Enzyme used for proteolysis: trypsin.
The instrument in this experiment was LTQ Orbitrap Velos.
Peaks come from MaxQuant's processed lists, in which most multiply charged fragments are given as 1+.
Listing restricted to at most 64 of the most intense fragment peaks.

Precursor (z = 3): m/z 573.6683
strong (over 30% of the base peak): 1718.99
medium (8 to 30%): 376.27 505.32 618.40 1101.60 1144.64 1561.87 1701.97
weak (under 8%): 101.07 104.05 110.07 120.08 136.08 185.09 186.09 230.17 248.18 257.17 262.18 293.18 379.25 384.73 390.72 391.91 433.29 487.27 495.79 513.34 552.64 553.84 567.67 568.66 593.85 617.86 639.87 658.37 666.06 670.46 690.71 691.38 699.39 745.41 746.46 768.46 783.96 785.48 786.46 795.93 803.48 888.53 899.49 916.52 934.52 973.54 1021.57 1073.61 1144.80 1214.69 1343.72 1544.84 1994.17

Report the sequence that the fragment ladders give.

Precursor at m/z 573.6683 and 3+, hence neutral mass 1717.983 Da.

y series, read from the C-terminus, beginning at water plus a proton (19.018):
y1 376.27: +357.25 = K(+229.16)
y2 505.32: +129.05 = E
y3 618.40: +113.08 = L/I
y4 746.46: +128.06 = Q
y5 803.48: +57.02 = G
y6 934.52: +131.04 = M
y7 1021.57: +87.05 = S
Remainder from the last y ion to MH+: 697.42 = an unread stretch

With a proton (1.007) as the starting point, the b ladder from the N-terminus reads:
b 785.48: +784.47 = an unread stretch
b 916.52: +131.04 = M
b 973.54: +57.02 = G
b 1101.60: +128.06 = Q
b 1214.69: +113.09 = L/I
b 1343.72: +129.03 = E
Step from the last b ion to MH+ less water: 357.26 = K(+229.16)

From these steps alone: [697.42]SMGQLEK[+229.1629]. Leu and Ile weigh the same, so both are written L.

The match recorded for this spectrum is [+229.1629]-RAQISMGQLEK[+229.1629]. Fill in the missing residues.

Gap 697.42 -> [+229.1629]-RAQI (697.444)
Peptide mass: 1717.991 Da (calculated).

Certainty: 0.99
Fragment ions: 101.07 -> immonium Q | 104.05 -> immonium M | 230.17 -> intact tag | 293.18 -> b3^2 | 376.27 -> y1 | 384.73 -> b5-NH3^2 | 487.27 -> b7^2 | 505.32 -> y2 | 567.67 -> prec-H2O^3 | 618.40 -> y3 | 658.37 -> y10-H2O^2 | 746.46 -> y4 | 768.46 -> b5-NH3 | 785.48 -> b5 | 786.46 -> y5-NH3 | 803.48 -> y5 | 888.53 -> a6 | 899.49 -> b6-NH3 | 916.52 -> b6 | 934.52 -> y6 | 973.54 -> b7 | 1021.57 -> y7 | 1073.61 -> a8 | 1101.60 -> b8 | 1214.69 -> b9 | 1343.72 -> b10 | 1718.99 -> prec